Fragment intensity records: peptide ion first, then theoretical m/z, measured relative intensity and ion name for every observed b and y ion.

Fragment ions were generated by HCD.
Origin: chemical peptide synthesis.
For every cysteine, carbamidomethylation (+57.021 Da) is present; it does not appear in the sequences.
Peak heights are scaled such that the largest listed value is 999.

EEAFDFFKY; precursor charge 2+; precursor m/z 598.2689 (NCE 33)
[182.081,310] "y1"
[259.092,380] "b2"
[310.176,999] "y2"
[330.130,110] "b3"
[433.708,60] "y6(2+)"
[457.245,370] "y3"
[592.225,40] "b5"
[604.313,400] "y4"
[719.340,729] "y5"
[866.408,350] "y6"
[937.445,450] "y7"
[1066.488,40] "y8"

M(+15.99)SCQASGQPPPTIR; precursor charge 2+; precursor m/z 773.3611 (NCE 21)
[175.119,70] "y1"
[235.075,20] "b2"
[288.203,10] "y2"
[395.105,30] "b3"
[486.303,30] "y4"
[523.164,50] "b4"
[583.356,110] "y5"
[594.201,80] "b5"
[656.327,50] "y12(2+)"
[680.409,999] "y6"
[681.233,30] "b6"
[738.255,20] "b7"
[808.468,30] "y7"
[865.489,90] "y8"
[866.313,480] "b8"
[952.521,120] "y9"
[963.366,40] "b9"
[1023.558,70] "y10"
[1060.419,10] "b10"
[1151.617,30] "y11"
[1371.603,30] "b13"

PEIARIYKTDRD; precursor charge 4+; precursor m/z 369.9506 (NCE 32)
[134.045,40] "y1"
[227.103,140] "b2"
[253.614,30] "y4(2+)"
[284.166,250] "b5(2+)"
[290.146,460] "y2"
[340.187,40] "b3"
[340.708,100] "b6(2+)"
[405.173,509] "y3"
[417.567,40] "y10(3+)"
[422.240,50] "b7(2+)"
[506.221,999] "y4"
[533.786,50] "y8(2+)"
[567.325,100] "b5"
[569.304,739] "y9(2+)"
[625.846,210] "y10(2+)"
[634.315,220] "y5"
[680.409,60] "b6"
[797.379,60] "y6"
[910.463,30] "y7"

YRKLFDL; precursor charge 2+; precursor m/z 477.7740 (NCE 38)
[132.102,669] "y1"
[247.129,559] "y2"
[281.179,170] "b4(2+)"
[320.172,500] "b2"
[354.713,150] "b5(2+)"
[394.197,20] "y3"
[412.227,250] "b6(2+)"
[448.267,999] "b3"
[561.351,719] "b4"
[635.376,30] "y5"
[708.419,430] "b5"
[791.477,50] "y6"
[823.446,519] "b6"

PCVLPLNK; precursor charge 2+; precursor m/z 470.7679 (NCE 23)
[147.113,170] "y1"
[258.091,839] "b2"
[261.156,260] "y2"
[357.159,500] "b3"
[374.240,20] "y3"
[422.241,190] "y7(2+)"
[470.243,639] "b4"
[567.296,70] "b5"
[584.377,470] "y5"
[680.380,240] "b6"
[683.445,999] "y6"
[794.423,170] "b7"
[843.476,689] "y7"

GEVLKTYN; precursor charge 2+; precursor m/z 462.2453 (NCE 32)
[133.061,430] "y1"
[187.071,999] "b2"
[286.140,250] "b3"
[296.124,120] "y2"
[397.172,130] "y3"
[399.224,30] "b4"
[525.267,729] "y4"
[628.366,50] "b6"
[638.351,729] "y5"
[737.419,340] "y6"

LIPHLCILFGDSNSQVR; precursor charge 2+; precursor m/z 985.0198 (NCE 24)
[175.119,30] "y1"
[461.287,30] "b4"
[574.371,30] "b5"
[690.353,40] "y6"
[734.402,30] "b6"
[847.486,30] "b7"
[862.401,70] "y8"
[871.936,999] "y15(2+)"
[960.570,30] "b8"
[1009.470,60] "y9"
[1107.638,20] "b9"
[1122.554,40] "y10"
[1235.638,20] "y11"
[1395.669,50] "y12"
[1508.753,20] "y13"

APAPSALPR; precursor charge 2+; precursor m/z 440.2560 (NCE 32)
[169.097,529] "b2"
[175.119,20] "y1"
[240.134,120] "b3"
[272.172,60] "y2"
[320.692,639] "y6(2+)"
[356.211,30] "y7(2+)"
[385.256,30] "y3"
[404.737,50] "y8(2+)"
[456.293,110] "y4"
[543.325,280] "y5"
[640.378,999] "y6"
[711.415,430] "y7"
[808.468,50] "y8"

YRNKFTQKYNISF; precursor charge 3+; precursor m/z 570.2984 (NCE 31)
[166.086,999] "y1"
[253.118,964] "y2"
[281.658,12] "b4(2+)"
[320.172,35] "b2"
[355.193,153] "b5(2+)"
[405.716,82] "b6(2+)"
[434.215,35] "b3"
[469.746,35] "b7(2+)"
[533.793,106] "b8(2+)"
[562.310,188] "b4"
[574.293,12] "y9(2+)"
[615.325,165] "b9(2+)"
[643.309,12] "y5"
[672.346,729] "b10(2+)"
[709.378,106] "b5"
[728.888,729] "b11(2+)"
[771.404,35] "y6"
[772.404,447] "b12(2+)"
[773.412,118] "y12(2+)"
[810.426,47] "b6"
[899.462,24] "y7"
[938.484,82] "b7"
[1000.510,35] "y8"
[1066.579,35] "b8"
[1229.643,12] "b9"

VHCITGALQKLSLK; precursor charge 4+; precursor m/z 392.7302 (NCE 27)
[147.113,280] "y1"
[237.135,280] "b2"
[260.197,90] "y2"
[306.152,310] "b5(2+)"
[334.663,10] "b6(2+)"
[347.229,150] "y3"
[358.737,60] "y6(2+)"
[397.165,420] "b3"
[415.279,340] "y7(2+)"
[450.797,180] "y8(2+)"
[460.313,160] "y4"
[479.308,999] "y9(2+)"
[490.282,30] "y13(3+)"
[510.249,260] "b4"
[529.832,370] "y10(2+)"
[588.408,230] "y5"
[668.318,20] "b6"
[716.466,260] "y6"
[739.356,20] "b7"
[829.551,110] "y7"
[900.588,20] "y8"